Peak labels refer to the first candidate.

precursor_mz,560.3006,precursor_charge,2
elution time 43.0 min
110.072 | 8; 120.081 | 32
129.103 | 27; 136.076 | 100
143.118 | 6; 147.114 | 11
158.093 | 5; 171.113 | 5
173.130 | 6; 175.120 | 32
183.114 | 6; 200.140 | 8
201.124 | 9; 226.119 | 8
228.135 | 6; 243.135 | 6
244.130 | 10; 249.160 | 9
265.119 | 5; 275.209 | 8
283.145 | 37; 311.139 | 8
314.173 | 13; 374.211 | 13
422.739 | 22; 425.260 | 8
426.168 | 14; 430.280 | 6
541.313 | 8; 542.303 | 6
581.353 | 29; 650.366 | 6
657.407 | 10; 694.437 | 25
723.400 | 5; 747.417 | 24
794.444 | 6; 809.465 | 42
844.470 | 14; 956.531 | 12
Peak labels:
* 136.08 = imm(Y)
* 809.47 = y7
* 283.15 = a2
* 175.12 = y1
* 120.08 = imm(F)
* 581.35 = y5
* 694.44 = y6
* 426.17 = b3
* 956.53 = y8
* 311.14 = b2
* 425.26 = y3
* 110.07 = imm(H)
* 143.12 = int. LG-CO
* 158.09 = y1-NH3
* 171.11 = int. LG
Match: YFDLGVLHR
Conf.: 0.99
Elemental formula: C53H78N14O13
Calculated monoisotopic mass: 1118.5873 Da
Precursor neutral mass: 1118.587 Da
Residues whose order the peaks leave open: G5-V6, L7-H8

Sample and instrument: The proteins were cleaved with trypsin. Acquired with HCD fragmentation.